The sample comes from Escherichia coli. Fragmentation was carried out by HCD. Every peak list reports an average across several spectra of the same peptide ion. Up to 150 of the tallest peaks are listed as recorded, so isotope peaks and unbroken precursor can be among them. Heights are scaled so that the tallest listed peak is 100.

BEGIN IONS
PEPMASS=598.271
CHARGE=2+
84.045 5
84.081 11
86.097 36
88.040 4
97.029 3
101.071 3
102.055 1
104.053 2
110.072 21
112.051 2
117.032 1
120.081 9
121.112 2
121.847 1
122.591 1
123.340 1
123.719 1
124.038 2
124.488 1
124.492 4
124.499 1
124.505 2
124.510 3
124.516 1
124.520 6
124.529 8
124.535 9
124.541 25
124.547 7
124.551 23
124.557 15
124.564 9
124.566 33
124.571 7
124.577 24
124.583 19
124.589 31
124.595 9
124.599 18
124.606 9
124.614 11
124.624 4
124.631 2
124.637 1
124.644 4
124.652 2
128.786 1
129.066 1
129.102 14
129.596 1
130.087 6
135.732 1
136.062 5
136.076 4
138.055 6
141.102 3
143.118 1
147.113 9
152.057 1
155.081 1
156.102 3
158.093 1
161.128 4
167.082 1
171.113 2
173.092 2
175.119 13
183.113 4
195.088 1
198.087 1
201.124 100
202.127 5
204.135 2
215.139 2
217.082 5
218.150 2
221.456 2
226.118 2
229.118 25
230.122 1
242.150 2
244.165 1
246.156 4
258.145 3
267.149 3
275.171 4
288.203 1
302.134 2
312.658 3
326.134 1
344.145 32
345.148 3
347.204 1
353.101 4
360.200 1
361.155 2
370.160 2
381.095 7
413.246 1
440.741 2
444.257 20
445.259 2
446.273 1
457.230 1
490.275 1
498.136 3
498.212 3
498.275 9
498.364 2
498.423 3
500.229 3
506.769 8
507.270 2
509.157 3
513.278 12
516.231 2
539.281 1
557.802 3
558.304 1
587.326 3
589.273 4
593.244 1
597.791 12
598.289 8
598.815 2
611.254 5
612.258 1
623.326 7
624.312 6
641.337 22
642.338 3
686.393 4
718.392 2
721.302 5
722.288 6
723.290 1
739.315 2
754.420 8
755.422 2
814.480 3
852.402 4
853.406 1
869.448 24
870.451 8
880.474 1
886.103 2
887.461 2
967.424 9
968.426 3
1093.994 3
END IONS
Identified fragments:
175.119  y(1) +R
246.156  y(2) +A
347.204  y(3) +T
444.257  y(4) +P
611.254  y(5) +S[+79.9663]
739.315  y(6) +Q
370.160  y(6)++
852.402  y(7) +I
967.424  y(8) +D
229.118  b(2) +DI
344.145  b(3) +D
457.230  b(4) +I
158.093  y(1)-NH3
513.278  y(5)-H3PO4
593.244  y(5)-H2O
641.337  y(6)-H3PO4
721.302  y(6)-H2O
722.288  y(6)-NH3
361.155  y(6)-H2O++
754.420  y(7)-H3PO4
869.448  y(8)-H3PO4
326.134  b(3)-H2O
88.040  a(1)
201.124  a(2)
84.045  imm. Q-NH3
86.097  imm. L/I
101.071  imm. Q
202.127  a(2) isotope
230.122  b(2) isotope
345.148  b(3) isotope
445.259  y(4) isotope
612.258  y(5) isotope
642.338  y(6)-H3PO4 isotope
723.290  y(6)-NH3 isotope
755.422  y(7)-H3PO4 isotope
853.406  y(7) isotope
870.451  y(8)-H3PO4 isotope
968.426  y(8) isotope
Plausible peptides:
- DIDIQS[+79.9663]PTAR, near certain, 99%
Modified residues: phosphorylation on S6
Calculated monoisotopic mass: 1194.5282 Da
Share of listed intensity explained: 40%
Protein match: Elongation factor P-like protein (yeiP, P0A6N8)
Position in protein: 24-33
Protein's organism: Escherichia coli
Order taken from the database: D1-I2